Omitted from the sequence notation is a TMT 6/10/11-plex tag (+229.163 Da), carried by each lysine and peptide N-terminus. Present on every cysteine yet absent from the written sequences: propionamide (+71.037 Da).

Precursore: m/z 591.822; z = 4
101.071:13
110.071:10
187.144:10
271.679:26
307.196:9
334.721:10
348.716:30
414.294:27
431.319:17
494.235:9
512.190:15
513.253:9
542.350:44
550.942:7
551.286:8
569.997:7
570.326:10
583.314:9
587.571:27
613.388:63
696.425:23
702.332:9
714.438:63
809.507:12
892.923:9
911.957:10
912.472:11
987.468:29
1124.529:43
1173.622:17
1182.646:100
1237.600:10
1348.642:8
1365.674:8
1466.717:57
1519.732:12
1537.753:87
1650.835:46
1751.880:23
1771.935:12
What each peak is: 1537.753 = y13+ | 714.438 = b5+ | 613.388 = b4+ | 1466.717 = y12+ | 1650.835 = y14+ | 542.350 = b3+ | 1124.529 = y9+ | 987.468 = y8+ | 587.571 = precursor-NH3++++ | 414.294 = b2+ | 1751.880 = y15+ | 696.425 = b5-H2O+ | 101.071 = imm Q | 809.507 = b6-H2O+ | 1519.732 = y13-H2O+ | 1237.600 = y10+ | 911.957 = y16++ | 110.071 = imm H | 702.332 = y5+ | 494.235 = y8++ | 513.253 = y13+++ | 1365.674 = y11+ | 1348.642 = y11-NH3+ | 550.942 = y14+++
Rank 1: ALQATLATQLHGIDDHFQR
ID confidence: firm
Modifications: only the fixed ones
Calculated mass: 2363.2549 Da
Share of listed intensity explained: 68%
Protein: Glypican-1 (Gpc1, Q9QZF2)
Position in protein: 95-113
Stretches of unproven order: A1-L2, G12-D14, D15-R19

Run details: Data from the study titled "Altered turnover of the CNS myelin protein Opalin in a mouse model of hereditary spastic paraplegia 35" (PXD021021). The sample under study is from Mus musculus. Conditions of this sample: material: brain myelin; mixed conditions: wild type and FA2H knockout at 6, 13 and 17 months. Proteins were proteolysed with trypsin. Instrument of acquisition: LTQ Orbitrap Velos. The peak lists were processed by MaxQuant, which moves fragments of known charge to their 1+ m/z.